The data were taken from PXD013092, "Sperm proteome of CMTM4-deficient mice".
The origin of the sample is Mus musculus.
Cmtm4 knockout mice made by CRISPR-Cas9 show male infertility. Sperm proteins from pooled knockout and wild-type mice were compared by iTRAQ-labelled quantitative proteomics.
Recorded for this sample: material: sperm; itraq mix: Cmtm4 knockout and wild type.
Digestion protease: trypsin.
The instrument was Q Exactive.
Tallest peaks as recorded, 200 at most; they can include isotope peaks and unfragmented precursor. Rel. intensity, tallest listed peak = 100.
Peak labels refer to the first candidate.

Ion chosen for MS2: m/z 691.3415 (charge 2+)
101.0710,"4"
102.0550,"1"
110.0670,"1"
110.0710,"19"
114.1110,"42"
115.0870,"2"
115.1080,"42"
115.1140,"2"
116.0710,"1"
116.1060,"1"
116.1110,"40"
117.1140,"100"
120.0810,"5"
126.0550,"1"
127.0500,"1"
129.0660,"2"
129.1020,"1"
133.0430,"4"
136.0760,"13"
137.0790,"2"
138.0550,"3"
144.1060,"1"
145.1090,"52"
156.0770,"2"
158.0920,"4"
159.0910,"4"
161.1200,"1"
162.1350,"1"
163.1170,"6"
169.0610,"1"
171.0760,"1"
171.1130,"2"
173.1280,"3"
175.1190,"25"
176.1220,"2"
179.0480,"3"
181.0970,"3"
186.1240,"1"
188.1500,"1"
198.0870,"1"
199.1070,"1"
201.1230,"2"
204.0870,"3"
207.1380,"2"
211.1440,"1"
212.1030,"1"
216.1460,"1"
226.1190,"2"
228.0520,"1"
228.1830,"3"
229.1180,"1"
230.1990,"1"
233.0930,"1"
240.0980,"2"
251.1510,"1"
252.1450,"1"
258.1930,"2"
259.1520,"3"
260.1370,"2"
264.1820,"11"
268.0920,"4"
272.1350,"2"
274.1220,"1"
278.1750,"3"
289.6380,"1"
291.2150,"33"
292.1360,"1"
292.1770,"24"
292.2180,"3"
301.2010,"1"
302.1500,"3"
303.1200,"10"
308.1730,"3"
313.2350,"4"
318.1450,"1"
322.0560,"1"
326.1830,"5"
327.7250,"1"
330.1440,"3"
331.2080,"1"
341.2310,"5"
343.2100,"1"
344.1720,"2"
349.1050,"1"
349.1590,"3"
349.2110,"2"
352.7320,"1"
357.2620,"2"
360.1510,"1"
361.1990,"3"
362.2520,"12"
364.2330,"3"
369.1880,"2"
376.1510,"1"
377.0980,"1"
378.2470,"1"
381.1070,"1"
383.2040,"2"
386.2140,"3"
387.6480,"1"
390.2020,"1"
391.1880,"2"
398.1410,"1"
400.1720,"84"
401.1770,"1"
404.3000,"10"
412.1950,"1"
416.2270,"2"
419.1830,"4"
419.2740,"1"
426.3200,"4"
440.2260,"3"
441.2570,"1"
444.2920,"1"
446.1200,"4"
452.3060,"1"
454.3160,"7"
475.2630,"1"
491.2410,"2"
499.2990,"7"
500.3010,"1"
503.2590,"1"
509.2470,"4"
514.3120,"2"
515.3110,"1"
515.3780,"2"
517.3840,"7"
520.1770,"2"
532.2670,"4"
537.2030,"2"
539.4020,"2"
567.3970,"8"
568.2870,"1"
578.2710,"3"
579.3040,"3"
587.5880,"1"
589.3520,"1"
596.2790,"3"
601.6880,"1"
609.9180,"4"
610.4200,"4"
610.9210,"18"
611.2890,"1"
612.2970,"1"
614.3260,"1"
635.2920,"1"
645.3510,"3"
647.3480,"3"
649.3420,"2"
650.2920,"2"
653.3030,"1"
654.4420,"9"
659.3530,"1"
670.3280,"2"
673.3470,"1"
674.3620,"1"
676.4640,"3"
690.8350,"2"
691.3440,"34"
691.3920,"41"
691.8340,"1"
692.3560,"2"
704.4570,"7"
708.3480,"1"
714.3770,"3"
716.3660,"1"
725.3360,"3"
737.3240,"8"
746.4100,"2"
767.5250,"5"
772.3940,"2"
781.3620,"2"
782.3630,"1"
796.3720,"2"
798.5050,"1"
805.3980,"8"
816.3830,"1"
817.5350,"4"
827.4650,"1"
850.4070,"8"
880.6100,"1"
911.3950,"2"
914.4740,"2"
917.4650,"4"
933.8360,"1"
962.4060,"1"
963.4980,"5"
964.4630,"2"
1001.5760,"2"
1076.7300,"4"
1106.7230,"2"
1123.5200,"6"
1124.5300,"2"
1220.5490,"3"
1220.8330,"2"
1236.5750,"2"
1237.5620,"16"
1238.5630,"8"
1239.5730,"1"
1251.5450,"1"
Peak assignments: 175.12 y1 +R; 537.20 y4 +C(+57.02)SD; 650.29 y5 +L; 737.32 y6 +S; 850.41 y7 +L; 963.50 y8 +L; 1123.52 y9 +C(+57.02); 259.15 b1 +(+144.10)-N; 419.18 b2 +C(+57.02); 532.27 b3 +L; 645.35 b4 +L; 158.09 y1-17; 272.14 y2-18; 360.15 y3-17; 520.18 y4-17; 714.38 b5-18; 391.19 a2; 133.04 imm(C(cam)); 145.11 cleaved tag; 114.11 tag reporter; 115.11 tag reporter; 115.11 tag reporter; 116.11 tag reporter; 116.11 tag reporter; 117.11 tag reporter; 176.12 y1 M+1; 1124.53 y9 M+1
Sequence: (+144.10)-NC(+57.02)LLSLC(+57.02)SDR, 90%
Chemical formula: C52[13C]3H96N17[15N]O19S2; Calculated monoisotopic mass: 1380.6612 Da; Mass error: +5.3 ppm; Protein match: Protein zyg-11 homolog B (Zyg11b, Q3UFS0); Location: 427-436; Protein's organism: Mus musculus